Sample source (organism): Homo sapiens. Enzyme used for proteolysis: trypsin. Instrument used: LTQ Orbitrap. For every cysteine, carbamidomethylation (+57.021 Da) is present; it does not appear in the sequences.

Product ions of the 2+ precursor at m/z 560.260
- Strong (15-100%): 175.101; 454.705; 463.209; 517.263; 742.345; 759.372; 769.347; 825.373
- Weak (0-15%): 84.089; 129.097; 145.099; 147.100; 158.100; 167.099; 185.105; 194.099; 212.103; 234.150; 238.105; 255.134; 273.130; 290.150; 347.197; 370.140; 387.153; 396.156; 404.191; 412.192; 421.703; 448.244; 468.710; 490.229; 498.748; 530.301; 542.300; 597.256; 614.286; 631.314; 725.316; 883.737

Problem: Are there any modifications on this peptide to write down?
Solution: No, nothing to report.

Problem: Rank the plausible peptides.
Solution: QTMQNLNDR
Estimated confidence: 99%

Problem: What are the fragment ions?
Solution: b(2)-H2O 212.103, y(2) 290.150, y(3) 404.191, y(4) 517.263, y(5)-NH3 614.286, y(5) 631.314, y(6)-NH3 742.345, y(6) 759.372

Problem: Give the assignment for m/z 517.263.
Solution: Assignment for m/z 517.263: y(4), i.e. the last 4 residues (LNDR), charge 1+.

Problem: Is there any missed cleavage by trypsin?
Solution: No.

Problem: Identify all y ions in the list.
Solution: y2, y3, y4, y5 and y6.